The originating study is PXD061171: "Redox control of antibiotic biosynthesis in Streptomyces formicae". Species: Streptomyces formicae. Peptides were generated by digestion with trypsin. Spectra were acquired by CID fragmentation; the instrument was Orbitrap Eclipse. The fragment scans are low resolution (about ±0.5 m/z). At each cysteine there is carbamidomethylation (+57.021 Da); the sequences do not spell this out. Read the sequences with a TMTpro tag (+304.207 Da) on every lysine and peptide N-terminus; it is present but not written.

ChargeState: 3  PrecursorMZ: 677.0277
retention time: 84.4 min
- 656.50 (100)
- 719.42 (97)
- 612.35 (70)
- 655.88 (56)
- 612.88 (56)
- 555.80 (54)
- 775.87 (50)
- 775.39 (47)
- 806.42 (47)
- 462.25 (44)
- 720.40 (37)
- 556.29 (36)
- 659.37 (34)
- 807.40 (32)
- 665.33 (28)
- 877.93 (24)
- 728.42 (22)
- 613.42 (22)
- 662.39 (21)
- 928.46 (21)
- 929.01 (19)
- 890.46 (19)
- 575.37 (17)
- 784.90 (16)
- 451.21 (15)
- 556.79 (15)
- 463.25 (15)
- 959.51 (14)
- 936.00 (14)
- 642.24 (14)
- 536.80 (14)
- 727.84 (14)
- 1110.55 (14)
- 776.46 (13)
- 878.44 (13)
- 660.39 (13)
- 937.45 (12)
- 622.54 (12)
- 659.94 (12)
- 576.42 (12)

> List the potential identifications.
LANATDYGLSGSIWTR - 99%

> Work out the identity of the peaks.
719.42 = y6, 612.35 = b9++, 655.88 = b10++, 555.80 = b8++, 775.39 = b5 or b13-H2O++, 806.42 = y7, 462.25 = y3, 720.40 = y6 isotope, 877.93 = b14++, 662.39 = y5, 928.46 = b15++, 890.46 = b6, 575.37 = y4, 784.90 = b13++, 451.21 = y8-H2O++, 463.25 = y3 isotope, 959.51 = y9-NH3, 727.84 = b12++, 1110.55 = b8